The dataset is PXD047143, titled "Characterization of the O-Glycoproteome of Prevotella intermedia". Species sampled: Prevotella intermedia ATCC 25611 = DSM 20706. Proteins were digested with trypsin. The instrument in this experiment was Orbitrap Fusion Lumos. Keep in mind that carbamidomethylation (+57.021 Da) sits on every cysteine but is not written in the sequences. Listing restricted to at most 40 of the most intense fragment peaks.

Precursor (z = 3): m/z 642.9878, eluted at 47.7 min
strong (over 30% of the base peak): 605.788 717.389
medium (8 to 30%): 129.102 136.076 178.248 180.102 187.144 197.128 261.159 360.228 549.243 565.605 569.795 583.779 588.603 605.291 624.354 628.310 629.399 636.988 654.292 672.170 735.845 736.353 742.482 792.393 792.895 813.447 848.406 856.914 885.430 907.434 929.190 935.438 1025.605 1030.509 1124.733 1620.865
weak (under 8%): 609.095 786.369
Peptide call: ITELGIYPAVDPLGSTSR + a calcium ion in place of two protons (+37.947 Da) (site open)
Match confidence: low
Neutral mass: 1925.942 Da
Matched peaks: [(717.389, "y7"), (735.845, "y14²⁺"), (792.393, "y15²⁺"), (856.914, "y16²⁺"), (907.434, "y17²⁺"), (605.291, "y17³⁺"), (848.406, "y16-NH3²⁺"), (197.128, "b2-H2O"), (187.144, "a2"), (636.988, "precursor-H2O³⁺"), (136.076, "imm(Y)")]